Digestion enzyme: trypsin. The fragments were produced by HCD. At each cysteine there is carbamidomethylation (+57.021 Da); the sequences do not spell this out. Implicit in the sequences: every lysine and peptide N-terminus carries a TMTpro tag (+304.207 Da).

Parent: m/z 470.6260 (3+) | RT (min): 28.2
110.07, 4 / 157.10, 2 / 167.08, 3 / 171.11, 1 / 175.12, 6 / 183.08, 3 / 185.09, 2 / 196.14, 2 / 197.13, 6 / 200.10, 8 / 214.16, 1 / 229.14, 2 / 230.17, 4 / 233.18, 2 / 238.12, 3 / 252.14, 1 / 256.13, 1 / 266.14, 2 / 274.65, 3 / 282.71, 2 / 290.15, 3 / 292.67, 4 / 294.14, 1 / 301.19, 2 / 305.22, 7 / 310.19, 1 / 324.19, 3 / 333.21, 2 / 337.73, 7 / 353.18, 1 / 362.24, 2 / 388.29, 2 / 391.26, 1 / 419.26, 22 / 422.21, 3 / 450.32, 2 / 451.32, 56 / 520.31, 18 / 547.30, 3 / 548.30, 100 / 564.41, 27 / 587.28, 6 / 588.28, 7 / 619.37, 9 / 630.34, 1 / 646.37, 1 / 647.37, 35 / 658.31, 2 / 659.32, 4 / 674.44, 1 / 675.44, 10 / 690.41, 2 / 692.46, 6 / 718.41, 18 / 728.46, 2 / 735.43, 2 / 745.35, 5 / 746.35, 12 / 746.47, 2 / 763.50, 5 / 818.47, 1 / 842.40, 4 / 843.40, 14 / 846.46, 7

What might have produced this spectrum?
NEVAQLK (99%)

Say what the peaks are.
- 451.32: y1
- 564.41: y2
- 282.71: y2++
- 692.46: y3
- 763.50: y4
- 419.26: b1
- 548.30: b2
- 647.37: b3
- 718.41: b4
- 846.46: b5
- 675.44: y3-NH3
- 746.47: y4-NH3
- 630.34: b3-NH3
- 391.26: a1
- 520.31: a2
- 619.37: a3
- 690.41: a4
- 818.47: a5
- 171.11: int VA
- 200.10: int AQ
- 305.22: intact tag

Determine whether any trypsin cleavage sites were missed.
Count: 0.

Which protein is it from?
Cyclic AMP-responsive element-binding protein 5 (CREB5, Q02930), residues 426 to 432; it is shared, with other genes numbering 2.